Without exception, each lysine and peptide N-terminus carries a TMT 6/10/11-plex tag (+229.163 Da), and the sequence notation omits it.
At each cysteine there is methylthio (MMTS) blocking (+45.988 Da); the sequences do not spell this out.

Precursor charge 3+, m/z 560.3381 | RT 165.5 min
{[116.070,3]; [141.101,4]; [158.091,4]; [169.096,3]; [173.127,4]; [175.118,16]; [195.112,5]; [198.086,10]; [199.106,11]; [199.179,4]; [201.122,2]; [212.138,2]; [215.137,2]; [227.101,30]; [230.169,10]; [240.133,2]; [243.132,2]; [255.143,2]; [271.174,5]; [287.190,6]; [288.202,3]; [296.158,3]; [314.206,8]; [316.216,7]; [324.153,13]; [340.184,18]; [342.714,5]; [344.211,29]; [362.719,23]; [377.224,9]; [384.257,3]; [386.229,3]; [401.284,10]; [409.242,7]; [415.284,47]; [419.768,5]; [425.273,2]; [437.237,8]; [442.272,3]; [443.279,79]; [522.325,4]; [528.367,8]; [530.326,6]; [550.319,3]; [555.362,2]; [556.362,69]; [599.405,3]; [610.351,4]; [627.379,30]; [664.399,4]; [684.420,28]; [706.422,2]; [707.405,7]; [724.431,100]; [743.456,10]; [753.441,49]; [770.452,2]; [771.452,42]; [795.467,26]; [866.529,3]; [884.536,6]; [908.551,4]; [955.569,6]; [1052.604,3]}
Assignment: GGVIAGSLAPPELIR
Est. probability: 0.99
Alternatives: none
Modified residues: only the fixed ones
Precursor error: -3.3 ppm
Share of listed intensity explained: 90%
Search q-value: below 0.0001
Neutral mass: 1677.992 Da
Interpreted peaks: 141.101 int. AP-CO, 158.091 y1-NH3, 169.096 int. AP, 173.127 int. SL-CO, 175.118 y1, 195.112 int. PP, 199.106 int. PE-CO, 201.122 int. SL, 215.137 int. EL-CO, 227.101 int. PE, 230.169 whole tag, 243.132 int. EL, 271.174 y2-NH3, 287.190 b1, 288.202 y2, 316.216 a2, 324.153 int. PPE, 340.184 int. PEL, 344.211 b2, 362.719 y6++, 384.257 y3-NH3, 401.284 y3, 415.284 a3, 425.273 b3-H2O, 437.237 int. PPEL, 443.279 b3, 528.367 a4, 530.326 y4, 550.319 int. PPELI, 556.362 b4, 610.351 y5-NH3, 627.379 y5, 684.420 b6, 706.422 y6-H2O, 707.405 y6-NH3, 724.431 y6, 743.456 a7, 753.441 b7-H2O, 771.452 b7, 795.467 y7, 866.529 b8-H2O, 884.536 b8, 908.551 y8, 955.569 b9, 1052.604 y10

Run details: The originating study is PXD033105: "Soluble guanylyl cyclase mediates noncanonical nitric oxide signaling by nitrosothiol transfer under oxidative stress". The study covers Mus musculus and Rattus norvegicus. The study asks how soluble guanylyl cyclase (GC1) alpha subunit transfers nitrosothiols to other proteins (transnitrosation) under oxidative stress, including to oxidized thioredoxin 1 and RhoA. Cysteine S-nitrosation targets were identified by TMT-labelled quantitative proteomics with biotin-switch enrichment of modified peptides. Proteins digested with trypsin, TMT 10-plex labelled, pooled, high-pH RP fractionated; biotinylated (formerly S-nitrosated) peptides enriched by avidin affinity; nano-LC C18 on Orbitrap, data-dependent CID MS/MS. The digestion used trypsin. Instrument of acquisition: Q Exactive HF.